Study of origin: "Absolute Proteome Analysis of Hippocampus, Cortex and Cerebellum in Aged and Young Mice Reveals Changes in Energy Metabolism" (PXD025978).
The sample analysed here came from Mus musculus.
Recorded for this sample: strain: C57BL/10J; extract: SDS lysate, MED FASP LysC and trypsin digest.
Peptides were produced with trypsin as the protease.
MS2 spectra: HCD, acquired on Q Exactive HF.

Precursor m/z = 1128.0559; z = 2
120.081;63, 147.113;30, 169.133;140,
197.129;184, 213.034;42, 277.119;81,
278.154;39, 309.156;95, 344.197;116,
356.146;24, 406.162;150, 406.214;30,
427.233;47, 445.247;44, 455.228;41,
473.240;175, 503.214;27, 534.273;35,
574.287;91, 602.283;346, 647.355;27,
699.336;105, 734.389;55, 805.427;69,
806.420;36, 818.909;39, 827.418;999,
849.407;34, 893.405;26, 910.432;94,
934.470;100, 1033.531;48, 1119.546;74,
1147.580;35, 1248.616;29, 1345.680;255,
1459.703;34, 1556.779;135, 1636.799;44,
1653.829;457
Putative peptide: PVFEEPPNPTNVEASLQQMK
Confidence: 99%
Other candidates: nothing close
Formula: C99H155N25O33S
Precursor mass error: +1.4 ppm
Backbone bonds with an ion: 17 of 19
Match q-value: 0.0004
From protein: Tropomodulin-2 (Tmod2, Q9JKK7)
Position in protein: 174-193
Residues the ladder does not order: P1-V2, P7-N8
Identified fragments: y15(2+) 827.418, y15 1653.829, b5 602.283, y12 1345.680, b2 197.129, b4 473.240, int(FEE) 406.162, a2 169.133, y14 1556.779, b3 344.197, b6 699.336, y8 934.470, int(PPN) 309.156, b8 910.432, a5 574.287, int(FE) 277.119, prec-17(2+) 1119.546, y7 805.427, F immonium 120.081, y6 734.389, y9 1033.531, y15-17 1636.799, a4 445.247, b4-18 455.228, y2 278.154, y15-17(2+) 818.909, y10 1147.580, y4 534.273, y1 147.113, y3 406.214, y11 1248.616, y5 647.355, int(FEEP) 503.214, b8-17 893.405, int(EEP) 356.146